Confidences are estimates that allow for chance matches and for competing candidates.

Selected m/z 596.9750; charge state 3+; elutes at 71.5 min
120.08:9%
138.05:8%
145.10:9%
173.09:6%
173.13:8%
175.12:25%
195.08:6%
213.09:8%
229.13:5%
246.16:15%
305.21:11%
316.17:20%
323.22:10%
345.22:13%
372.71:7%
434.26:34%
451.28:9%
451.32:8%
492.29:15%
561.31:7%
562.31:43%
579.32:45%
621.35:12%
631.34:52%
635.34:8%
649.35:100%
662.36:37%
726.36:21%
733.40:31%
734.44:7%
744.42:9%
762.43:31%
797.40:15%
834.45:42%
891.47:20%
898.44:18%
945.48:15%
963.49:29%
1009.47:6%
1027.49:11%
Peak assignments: 175.12: y1 +R, 246.16: y2 +A, 345.22: y3 +V, 492.29: y4 +F, 579.32: y5 +S, 726.36: y6 +M[+15.9949], 797.40: y7 +A, 898.44: y8 +T, 1027.49: y9 +E, 434.26: b1 +[+304.2071]-Q[+0.9840], 562.31: b2 +Q, 649.35: b3 +S, 762.43: b4 +L, 891.47: b5 +E, 229.13: y2-NH3, 561.31: y5-H2O, 662.36: y6-CH4SO, 733.40: y7-CH4SO, 834.45: y8-CH4SO, 963.49: y9-CH4SO, 1009.47: y9-H2O, 631.34: b3-H2O, 744.42: b4-H2O, 621.35: a3, 734.44: a4, 145.10: internal TA-CO, 173.09: internal TA, 120.08: imm. F, 305.21: whole tag
Candidate peptides:
* [+304.2071]-Q[+0.9840]QSLETAM[+15.9949]SFVAR 99%
PTMs: a TMTpro tag on the N-terminus, deamidation on Q1 and oxidation on M8
Molecular formula: C70[13C]7H126N18[15N]2O26S
Monoisotopic mass: 1787.9048 Da
Explained intensity: 86%
Bonds covered: 12 of 12
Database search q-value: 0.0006
Species: Homo sapiens
Order not shown by the fragments: none

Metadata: Sample organism: Homo sapiens. Protease used: trypsin. Fragment spectra were generated by HCD and measured on Orbitrap Exploris 480.